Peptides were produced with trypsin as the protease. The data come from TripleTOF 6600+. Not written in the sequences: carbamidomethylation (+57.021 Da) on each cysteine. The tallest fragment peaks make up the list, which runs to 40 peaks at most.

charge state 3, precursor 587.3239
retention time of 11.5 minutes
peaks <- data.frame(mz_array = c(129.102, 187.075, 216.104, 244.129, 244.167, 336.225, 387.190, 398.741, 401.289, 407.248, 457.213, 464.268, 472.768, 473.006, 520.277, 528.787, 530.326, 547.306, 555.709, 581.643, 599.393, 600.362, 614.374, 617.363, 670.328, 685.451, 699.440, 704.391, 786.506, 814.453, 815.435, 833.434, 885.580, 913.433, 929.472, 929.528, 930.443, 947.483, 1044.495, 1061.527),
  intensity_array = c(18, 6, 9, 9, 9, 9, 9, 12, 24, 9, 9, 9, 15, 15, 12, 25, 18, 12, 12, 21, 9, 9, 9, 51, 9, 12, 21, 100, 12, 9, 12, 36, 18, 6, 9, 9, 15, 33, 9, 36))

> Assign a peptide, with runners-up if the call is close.
KKETIVNNESSEILR (firm, 99%)

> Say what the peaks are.
* 129.10 = b2^2+
* 401.29 = y3
* 407.25 = b7^2+
* 464.27 = b8^2+
* 520.28 = b9-17^2+
* 528.79 = b9^2+
* 530.33 = y4
* 581.64 = precursor-17^3+
* 600.36 = b5
* 617.36 = y5
* 699.44 = b6
* 704.39 = y6
* 815.44 = y7-18
* 833.43 = y7
* 929.47 = y8-18
* 930.44 = y8-17
* 947.48 = y8
* 1044.50 = y9-17
* 1061.53 = y9

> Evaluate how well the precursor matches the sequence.
Calc. m/z 587.3231, error +1.3 ppm.